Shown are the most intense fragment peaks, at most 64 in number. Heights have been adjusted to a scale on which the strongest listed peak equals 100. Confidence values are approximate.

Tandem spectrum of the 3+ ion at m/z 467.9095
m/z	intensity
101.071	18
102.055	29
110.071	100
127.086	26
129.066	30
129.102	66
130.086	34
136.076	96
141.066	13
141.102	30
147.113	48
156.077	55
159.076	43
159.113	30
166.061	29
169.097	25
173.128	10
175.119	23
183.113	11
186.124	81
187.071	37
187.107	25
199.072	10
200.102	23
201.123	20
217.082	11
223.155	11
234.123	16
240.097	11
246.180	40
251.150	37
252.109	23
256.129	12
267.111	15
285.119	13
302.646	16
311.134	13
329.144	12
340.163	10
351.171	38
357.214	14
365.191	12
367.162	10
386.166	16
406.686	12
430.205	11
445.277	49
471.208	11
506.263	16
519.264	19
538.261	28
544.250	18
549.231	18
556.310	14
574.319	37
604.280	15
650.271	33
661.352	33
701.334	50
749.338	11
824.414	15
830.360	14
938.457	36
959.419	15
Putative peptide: NVIHNYSEAQVK
Confidence in the match: 0.99
Chemical formula: C61H96N18O20
Theoretical neutral mass: 1400.7048 Da
Precursor error: +1.3 ppm
Bond coverage: 8 of 11
Residues the ladder does not order: N1-I3, A9-Q10
Fragment assignments: 110.071 = immonium H | 136.076 = immonium Y | 186.124 = a2 | 129.102 = y1-H2O | 445.277 = y4 | 147.113 = y1 | 246.180 = y2 | 574.319 = y5 | 938.457 = y8 | 130.086 = y1-NH3 | 661.352 = y6 | 102.055 = immonium E | 538.261 = y9 2+ | 101.071 = immonium Q | 824.414 = y7 | 357.214 = y3-NH3 | 556.310 = y5-H2O | 311.134 = EAQ-H2O internal | 329.144 = EAQ internal | 365.191 = IHN internal

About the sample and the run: Taxon: Mytilus edulis. Sample details: material: digestive gland mitochondria; extract: phosphoprotein enrichment; treatment: hypoxia-reoxygenation (10 min anoxia, 15 min reoxygenation). The protease here was trypsin. Spectra were acquired on Q Exactive.